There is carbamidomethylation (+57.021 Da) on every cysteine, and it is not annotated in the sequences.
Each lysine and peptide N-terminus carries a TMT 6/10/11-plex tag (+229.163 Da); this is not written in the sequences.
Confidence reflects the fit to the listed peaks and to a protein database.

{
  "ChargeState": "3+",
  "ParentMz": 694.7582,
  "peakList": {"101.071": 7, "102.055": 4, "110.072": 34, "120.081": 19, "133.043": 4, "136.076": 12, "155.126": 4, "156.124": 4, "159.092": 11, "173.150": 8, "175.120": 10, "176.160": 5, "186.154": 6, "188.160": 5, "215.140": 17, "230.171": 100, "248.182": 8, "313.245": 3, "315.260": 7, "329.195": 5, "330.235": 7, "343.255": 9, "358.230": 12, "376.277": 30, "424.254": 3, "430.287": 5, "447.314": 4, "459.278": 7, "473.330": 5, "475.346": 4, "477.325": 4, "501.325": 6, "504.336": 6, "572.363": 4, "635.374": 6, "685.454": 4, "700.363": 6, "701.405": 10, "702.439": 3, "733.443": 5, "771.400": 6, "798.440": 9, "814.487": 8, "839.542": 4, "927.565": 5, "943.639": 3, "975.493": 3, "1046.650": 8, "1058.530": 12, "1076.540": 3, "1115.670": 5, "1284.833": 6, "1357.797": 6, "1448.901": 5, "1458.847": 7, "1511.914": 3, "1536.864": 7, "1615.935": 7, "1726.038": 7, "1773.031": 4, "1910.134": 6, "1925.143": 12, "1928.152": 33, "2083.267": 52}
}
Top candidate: QTLEILKYMQK
Confidence: firm, 99%
Alternative assignments: none
Calculated mass: 2081.2527 Da
Error: +0.0 ppm
From protein: Prefoldin subunit 3 (VBP1, P61758)
Location: 83-93
Protein's organism: Homo sapiens
Stretches of unproven order: L6-K7
Ions assigned:
- 230.171: tag ion
- 376.277: y1
- 358.230: b1
- 136.076: Y immonium
- 701.405: b4
- 798.440: y4
- 814.487: b5
- 459.278: b2
- 101.071: Q immonium
- 330.235: a1
- 635.374: y3
- 504.336: y2
- 1284.833: b7
- 102.055: E immonium
- 572.363: b3

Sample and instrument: Organism: Homo sapiens. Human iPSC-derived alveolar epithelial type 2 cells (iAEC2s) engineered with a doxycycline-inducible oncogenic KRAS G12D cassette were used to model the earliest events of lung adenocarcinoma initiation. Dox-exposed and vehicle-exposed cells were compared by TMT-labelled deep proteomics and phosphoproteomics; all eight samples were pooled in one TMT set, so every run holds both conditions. Experimental condition: strain: iPSC line with NKX2-1 GFP and SFTPC tdTomato reporters; material: iPSC-derived alveolar epithelial type 2 cells; genotype: doxycycline-inducible KRAS G12D in AAVS1; extract: whole proteome; tmt mix: doxycycline vs vehicle. Protease used: trypsin. For these measurements the instrument was Q Exactive HF-X. Where isotope peaks gave a fragment's charge, it was converted to its singly charged m/z.